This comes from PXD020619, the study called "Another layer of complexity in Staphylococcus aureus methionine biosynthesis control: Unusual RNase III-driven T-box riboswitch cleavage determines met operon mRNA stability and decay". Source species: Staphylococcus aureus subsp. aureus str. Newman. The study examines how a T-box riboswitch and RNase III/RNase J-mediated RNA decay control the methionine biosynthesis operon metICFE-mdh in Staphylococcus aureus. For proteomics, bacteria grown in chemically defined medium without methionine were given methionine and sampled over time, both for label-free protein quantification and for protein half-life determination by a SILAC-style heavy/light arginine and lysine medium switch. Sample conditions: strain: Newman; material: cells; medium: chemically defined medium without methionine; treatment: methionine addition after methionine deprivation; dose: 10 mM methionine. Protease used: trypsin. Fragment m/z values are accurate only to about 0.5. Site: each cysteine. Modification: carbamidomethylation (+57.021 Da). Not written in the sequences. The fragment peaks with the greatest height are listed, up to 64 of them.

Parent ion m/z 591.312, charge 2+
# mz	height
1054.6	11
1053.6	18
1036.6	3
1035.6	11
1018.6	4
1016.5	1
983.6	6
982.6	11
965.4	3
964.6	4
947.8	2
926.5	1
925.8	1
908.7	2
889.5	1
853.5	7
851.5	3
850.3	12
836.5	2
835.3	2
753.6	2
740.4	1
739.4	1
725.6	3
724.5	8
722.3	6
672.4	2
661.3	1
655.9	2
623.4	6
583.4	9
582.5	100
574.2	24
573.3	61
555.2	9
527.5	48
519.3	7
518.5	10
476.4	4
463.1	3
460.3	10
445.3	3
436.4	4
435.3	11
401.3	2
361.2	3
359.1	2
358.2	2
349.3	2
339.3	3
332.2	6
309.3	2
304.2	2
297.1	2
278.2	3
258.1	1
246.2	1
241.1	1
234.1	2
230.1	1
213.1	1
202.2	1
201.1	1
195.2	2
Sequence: KAEETYKGQK
Certainty: 99%
Modified residues: none
Elemental formula: C51H84N14O18
Theoretical neutral mass: 1180.6088 Da
Intensity explained: 59%
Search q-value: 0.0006
Species: Staphylococcus aureus
Measured neutral mass: 1180.609 Da
Order not fixed by the main ion series: G8-Q9
Matched peaks: 332.2 = y3 | 460.3 = y4 | 518.5 = b9(2+) or y9-18(2+) | 527.5 = y9(2+) | 582.5 = prec-18(2+) | 623.4 = y5 | 722.3 = b6 | 724.5 = y6 | 725.6 = y6+i | 850.3 = b7 | 851.5 = b7+i | 853.5 = y7 | 964.6 = y8-18 | 982.6 = y8 | 983.6 = y8+i | 1018.6 = b9-17 | 1035.6 = b9 | 1053.6 = y9 | 1054.6 = y9+i